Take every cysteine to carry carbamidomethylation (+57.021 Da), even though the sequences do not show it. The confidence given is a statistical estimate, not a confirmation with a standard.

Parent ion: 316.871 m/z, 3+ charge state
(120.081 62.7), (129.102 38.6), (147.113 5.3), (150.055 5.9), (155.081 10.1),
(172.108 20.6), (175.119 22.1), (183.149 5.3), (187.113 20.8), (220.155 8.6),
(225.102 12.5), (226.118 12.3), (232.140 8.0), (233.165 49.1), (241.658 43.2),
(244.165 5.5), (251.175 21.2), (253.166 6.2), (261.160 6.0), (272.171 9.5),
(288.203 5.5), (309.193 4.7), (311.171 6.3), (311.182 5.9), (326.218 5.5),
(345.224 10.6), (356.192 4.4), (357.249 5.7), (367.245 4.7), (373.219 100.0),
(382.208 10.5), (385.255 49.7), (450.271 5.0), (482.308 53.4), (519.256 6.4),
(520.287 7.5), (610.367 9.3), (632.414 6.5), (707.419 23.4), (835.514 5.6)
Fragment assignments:
| m/z | ion |
|---|---|
| 226.12 | internal-PGA |
| 241.66 | y(4)(2+) |
| 272.17 | y(2) |
| 367.25 | y(3)-H2O |
| 385.26 | y(3) |
| 450.27 | b(5)-NH3 |
| 482.31 | y(4) |
| 610.37 | y(6) |
| 707.42 | y(7) |
| 835.51 | y(8) |
Possible peptides:
- LKPGAPLRP, 99%
Elemental formula: C44H77N13O10 | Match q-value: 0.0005 | Order taken from the database: G4-A5, R8-P9

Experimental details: The biological material was derived from Homo sapiens. Recorded for this sample: strain: U2OS; material: cell lysate pull-down (bound fraction); extract: nanotrap immunoprecipitation. Proteins were subjected to digestion with trypsin. The measurements were made on Q Exactive HF. Processing: isotope clusters collapsed and converted to charge 1; other peaks left as measured.